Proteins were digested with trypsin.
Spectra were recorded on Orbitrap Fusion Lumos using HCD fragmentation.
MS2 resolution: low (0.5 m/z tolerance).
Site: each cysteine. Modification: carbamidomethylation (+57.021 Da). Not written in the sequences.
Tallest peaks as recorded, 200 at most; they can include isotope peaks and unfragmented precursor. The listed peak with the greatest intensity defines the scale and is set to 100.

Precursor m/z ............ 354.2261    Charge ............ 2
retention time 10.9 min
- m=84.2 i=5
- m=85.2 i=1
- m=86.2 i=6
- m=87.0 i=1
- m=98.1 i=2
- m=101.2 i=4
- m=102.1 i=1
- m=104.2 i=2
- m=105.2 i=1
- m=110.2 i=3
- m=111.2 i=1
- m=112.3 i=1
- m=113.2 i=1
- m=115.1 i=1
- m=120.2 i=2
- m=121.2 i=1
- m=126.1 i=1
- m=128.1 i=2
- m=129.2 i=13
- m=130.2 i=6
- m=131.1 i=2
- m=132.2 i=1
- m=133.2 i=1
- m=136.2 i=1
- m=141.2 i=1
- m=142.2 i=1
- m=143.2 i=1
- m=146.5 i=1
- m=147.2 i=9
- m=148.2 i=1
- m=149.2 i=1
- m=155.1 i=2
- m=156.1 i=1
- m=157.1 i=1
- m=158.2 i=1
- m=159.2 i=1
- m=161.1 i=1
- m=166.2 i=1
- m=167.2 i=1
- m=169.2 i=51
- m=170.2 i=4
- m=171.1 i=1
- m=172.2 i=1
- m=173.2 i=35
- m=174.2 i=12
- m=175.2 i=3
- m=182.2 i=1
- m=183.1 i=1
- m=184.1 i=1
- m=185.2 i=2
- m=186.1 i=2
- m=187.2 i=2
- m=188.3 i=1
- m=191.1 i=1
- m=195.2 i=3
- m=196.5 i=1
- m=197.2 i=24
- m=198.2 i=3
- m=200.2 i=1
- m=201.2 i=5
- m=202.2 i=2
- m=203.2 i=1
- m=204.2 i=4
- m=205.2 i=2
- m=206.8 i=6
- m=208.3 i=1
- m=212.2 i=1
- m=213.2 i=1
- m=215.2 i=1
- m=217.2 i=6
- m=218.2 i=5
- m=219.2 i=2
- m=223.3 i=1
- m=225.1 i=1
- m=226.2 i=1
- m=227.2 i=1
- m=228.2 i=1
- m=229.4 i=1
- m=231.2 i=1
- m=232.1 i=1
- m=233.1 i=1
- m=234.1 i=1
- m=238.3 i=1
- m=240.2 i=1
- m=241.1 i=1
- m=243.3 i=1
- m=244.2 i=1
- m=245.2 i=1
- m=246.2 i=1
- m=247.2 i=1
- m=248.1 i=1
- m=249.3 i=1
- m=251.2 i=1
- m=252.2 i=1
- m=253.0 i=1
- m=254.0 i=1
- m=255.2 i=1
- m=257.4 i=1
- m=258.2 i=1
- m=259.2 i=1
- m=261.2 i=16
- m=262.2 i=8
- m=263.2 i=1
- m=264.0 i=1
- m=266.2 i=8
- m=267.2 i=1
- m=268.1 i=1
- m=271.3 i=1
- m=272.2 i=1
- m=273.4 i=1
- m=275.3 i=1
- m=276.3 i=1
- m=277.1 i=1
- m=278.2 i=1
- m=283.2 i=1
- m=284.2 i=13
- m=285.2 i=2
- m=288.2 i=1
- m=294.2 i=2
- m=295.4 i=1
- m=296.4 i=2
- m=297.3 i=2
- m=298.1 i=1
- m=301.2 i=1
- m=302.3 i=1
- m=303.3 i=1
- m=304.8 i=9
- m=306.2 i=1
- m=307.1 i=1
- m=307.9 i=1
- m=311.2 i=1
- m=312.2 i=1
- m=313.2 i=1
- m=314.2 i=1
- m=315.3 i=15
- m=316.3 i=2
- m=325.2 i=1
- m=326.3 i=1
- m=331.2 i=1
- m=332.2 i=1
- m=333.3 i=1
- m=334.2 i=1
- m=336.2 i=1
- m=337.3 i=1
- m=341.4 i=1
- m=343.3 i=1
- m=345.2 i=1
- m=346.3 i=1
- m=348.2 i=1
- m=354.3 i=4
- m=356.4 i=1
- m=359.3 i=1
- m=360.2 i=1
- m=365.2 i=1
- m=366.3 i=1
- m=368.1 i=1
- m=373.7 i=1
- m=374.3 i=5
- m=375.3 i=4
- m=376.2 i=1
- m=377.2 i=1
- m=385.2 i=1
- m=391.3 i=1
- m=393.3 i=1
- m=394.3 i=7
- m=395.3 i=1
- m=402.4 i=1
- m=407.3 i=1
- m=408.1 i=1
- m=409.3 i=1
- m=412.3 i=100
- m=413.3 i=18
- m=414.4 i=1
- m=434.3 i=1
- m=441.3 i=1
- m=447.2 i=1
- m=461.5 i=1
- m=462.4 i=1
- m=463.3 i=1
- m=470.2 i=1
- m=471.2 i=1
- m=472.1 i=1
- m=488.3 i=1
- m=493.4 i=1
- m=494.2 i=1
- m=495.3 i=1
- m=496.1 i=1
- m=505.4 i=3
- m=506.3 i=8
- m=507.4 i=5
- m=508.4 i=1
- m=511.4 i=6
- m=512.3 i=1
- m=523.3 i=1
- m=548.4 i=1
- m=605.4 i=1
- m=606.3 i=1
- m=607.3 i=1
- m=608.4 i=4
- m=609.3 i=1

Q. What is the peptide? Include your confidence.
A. VPVPPAK 0.95

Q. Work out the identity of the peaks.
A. 412.3 y4, 169.2 a2, 197.2 b2, 413.3 y4 M+1, 315.3 y3, 129.2 y1-H2O, 304.8 y6^2+, 147.2 y1, 394.3 y4-H2O, 511.4 y5, 218.2 y2, 201.2 y2-NH3, 608.4 y6, 512.3 y5 M+1, 609.3 y6 M+1, 395.3 y4-H2O M+1

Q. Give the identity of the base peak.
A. m/z 412.3, ion y4, the last 4 residues (PPAK), charge 1+.

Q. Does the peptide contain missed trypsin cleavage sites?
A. No.